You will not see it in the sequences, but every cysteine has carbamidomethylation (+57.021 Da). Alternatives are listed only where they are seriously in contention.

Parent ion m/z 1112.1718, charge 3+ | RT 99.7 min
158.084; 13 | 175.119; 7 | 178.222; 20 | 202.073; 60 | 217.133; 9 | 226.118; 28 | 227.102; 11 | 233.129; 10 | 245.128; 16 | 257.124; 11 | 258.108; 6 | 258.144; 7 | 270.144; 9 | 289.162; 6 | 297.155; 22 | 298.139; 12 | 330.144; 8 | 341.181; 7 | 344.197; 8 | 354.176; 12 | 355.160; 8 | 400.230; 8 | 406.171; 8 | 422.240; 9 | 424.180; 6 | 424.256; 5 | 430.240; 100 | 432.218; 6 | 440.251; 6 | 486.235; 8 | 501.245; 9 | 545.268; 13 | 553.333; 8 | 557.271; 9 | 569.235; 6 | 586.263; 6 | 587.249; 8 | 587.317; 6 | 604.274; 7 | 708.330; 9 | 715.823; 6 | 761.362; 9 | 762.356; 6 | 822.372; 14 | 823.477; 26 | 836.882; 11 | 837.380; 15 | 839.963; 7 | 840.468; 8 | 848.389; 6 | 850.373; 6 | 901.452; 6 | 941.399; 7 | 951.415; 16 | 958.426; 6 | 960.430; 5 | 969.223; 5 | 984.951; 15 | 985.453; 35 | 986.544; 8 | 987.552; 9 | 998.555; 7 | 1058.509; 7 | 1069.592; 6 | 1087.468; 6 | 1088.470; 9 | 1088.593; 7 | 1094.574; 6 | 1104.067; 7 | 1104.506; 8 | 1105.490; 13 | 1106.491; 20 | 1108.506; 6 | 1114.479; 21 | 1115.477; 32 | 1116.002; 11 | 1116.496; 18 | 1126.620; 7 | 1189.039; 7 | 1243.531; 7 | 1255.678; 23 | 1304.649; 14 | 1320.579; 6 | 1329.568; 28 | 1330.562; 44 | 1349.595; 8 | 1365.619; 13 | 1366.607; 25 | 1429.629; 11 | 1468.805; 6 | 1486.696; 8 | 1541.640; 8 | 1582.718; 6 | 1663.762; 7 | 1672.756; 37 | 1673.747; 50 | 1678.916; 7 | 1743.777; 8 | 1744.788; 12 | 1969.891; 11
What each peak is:
mz,ion
175.12,y1
430.24,y4
545.27,y5
708.33,y6
822.37,y7
951.42,y8
1114.48,y9
1243.53,y10
1330.56,y11
1429.63,y12
1673.75,y14
837.38,y14^2
1744.79,y15
1969.89,y17
985.45,y17^2
1189.04,y20^2
257.12,b2
354.18,b3
604.27,b5
958.43,b8
1105.49,b9
1365.62,b11
245.13,y2-NH3
424.18,b4-NH3
586.26,b5-H2O
587.25,b5-NH3
941.40,b8-NH3
1088.47,b9-NH3
1106.49,p-NH3^3
297.16,int. PQA
344.20,int. PFV
355.16,int. PQQ(+0.98)
486.24,int. PYPQ
557.27,int. PYPQA
First choice: QQPSYPQQ(+0.98)FPYPQAPFVSQ(+0.98)YENYDPASR - 50%; QQPSYPQ(+0.98)QFPYPQAPFVSQ(+0.98)YENYDPASR - 45%
Too few site-determining ions to place the modification firmly.
Organism: Homo sapiens

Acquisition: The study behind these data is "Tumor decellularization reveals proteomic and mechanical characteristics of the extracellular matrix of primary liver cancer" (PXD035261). Biological source: Homo sapiens. Proteolysis was carried out with trypsin. Spectra from Orbitrap Fusion Lumos, fragmentation method HCD.